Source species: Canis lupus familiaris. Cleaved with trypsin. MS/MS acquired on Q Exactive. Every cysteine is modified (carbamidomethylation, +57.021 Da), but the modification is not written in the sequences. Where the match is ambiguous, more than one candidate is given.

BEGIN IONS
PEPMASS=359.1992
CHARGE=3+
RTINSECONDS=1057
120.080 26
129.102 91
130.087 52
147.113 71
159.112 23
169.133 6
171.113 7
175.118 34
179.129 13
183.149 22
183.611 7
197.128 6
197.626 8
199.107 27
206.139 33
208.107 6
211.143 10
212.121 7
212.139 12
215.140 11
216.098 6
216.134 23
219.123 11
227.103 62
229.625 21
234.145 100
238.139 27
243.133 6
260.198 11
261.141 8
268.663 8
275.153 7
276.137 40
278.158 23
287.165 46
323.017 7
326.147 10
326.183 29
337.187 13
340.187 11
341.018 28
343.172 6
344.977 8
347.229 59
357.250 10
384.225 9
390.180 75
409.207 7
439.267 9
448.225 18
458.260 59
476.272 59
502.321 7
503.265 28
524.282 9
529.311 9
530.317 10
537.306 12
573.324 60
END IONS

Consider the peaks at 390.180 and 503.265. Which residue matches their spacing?
Delta = 113.085; match: leucine or isoleucine (L/I) (residue mass 113.084).

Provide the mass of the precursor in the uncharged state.
The calculation (m/z − 1.00728) × 3 returns 1074.576 Da.

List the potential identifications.
- M[+15.9949]KNLPEISK, 0.99

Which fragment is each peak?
{"y1-H2O": 129.102, "y1-NH3": 130.087, "y1": 147.113, "internal LP-CO": 183.149, "internal PE-CO": 199.107, "internal LP": 211.143, "b2-CH4SO": 212.139, "y2-H2O": 216.134, "internal PE": 227.103, "y2": 234.145, "b4-H2O(2+)": 243.133, "b2": 276.137, "y5-H2O(2+)": 278.158, "y5(2+)": 287.165, "b3-CH4SO": 326.183, "internal LPE": 340.187, "y3": 347.229, "b3": 390.180, "b4-CH4SO": 439.267, "y4-H2O": 458.260, "y4": 476.272, "b4": 503.265, "y5": 573.324}